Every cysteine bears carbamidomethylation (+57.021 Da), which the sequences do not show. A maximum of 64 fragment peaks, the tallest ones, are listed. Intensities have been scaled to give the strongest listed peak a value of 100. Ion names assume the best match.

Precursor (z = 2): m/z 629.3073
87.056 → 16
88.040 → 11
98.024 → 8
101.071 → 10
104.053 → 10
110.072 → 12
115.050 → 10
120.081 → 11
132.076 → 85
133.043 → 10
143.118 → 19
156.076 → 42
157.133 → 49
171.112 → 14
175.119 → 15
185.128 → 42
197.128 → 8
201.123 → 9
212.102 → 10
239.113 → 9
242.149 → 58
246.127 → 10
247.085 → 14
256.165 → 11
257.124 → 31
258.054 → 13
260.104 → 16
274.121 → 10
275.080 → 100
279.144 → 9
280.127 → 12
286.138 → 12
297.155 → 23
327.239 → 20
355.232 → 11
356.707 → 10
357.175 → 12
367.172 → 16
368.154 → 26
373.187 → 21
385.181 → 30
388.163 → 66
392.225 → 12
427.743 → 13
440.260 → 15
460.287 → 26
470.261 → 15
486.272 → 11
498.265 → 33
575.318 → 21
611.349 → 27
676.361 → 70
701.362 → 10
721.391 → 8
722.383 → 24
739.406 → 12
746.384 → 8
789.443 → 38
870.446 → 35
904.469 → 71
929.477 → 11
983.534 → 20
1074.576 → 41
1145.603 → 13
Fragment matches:
y1 +H: 156.076
y2 +T: 257.124
y3 +Q: 385.181
y4 +I: 498.265
y5 +L: 611.349
y6 +Q: 739.406
y7 +M: 870.446
y8 +L: 983.534
b2 +NC: 275.080
b3 +L: 388.163
y2-H2O: 239.113
y3-H2O: 367.172
y3-NH3: 368.154
y6-H2O: 721.391
y6-NH3: 722.383
b2-NH3: 258.054
a1: 87.056
a2: 247.085
int(QLI): 355.232
int(LMQ): 373.187
int(LMQL): 486.272
imm Q: 101.071
imm M: 104.053
imm H: 110.072
imm C(cam): 133.043
Matches:
#1 NCLMQLIQTH (99%)
PTMs: only the fixed ones
Explained intensity: 41%
Bond coverage: 8 of 9
Source protein: Nucleolar protein 11 (NOL11, Q9H8H0)
Species: Homo sapiens
Observed mass: 1256.600 Da

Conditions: In terms of species, the sample is from Homo sapiens. For these spectra the fragmentation method was HCD.